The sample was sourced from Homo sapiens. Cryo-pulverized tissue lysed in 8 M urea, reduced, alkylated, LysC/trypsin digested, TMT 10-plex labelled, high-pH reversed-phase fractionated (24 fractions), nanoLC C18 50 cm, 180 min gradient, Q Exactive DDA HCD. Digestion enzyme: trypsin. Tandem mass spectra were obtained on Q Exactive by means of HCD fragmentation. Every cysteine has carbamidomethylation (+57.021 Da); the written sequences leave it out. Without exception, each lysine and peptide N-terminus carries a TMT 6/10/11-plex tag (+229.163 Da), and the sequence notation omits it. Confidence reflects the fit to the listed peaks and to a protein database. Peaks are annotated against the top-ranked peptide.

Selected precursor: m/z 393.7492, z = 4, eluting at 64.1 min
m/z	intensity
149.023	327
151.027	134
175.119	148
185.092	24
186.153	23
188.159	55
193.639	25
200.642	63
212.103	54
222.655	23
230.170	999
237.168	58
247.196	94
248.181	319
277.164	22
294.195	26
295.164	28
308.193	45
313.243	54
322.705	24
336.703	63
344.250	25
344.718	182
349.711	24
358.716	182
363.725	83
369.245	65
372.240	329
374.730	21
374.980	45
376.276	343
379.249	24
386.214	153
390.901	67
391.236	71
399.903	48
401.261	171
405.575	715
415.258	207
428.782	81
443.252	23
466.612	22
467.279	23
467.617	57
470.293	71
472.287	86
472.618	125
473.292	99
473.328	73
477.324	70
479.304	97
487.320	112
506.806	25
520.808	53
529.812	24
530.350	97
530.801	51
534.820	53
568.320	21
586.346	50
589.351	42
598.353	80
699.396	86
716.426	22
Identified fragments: 376.276 (y_1) | 372.240 (y_4++) | 428.782 (y_5++) | 479.304 (y_6++) | 193.639 (b_1++) | 487.320 (b_2) | 308.193 (b_3++) | 716.426 (b_4) | 358.716 (b_4++) | 415.258 (b_5++) | 520.808 (b_7++) | 363.725 (y_4-NH3++) | 534.820 (y_7-NH3++) | 470.293 (b_2-NH3) | 598.353 (b_3-NH3) | 699.396 (b_4-NH3) | 349.711 (b_4-H2O++) | 230.170 (tag ion)
Candidate sequences:
- RTQTLPNRK (prob. 0.99)
Modifications: only the fixed ones | Formula: C62[13C]8H124N20[15N]2O18 | Precursor mass error: +0.2 ppm | Bonds covered: 7 of 8 | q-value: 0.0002 | Residues the ladder does not order: P6-N7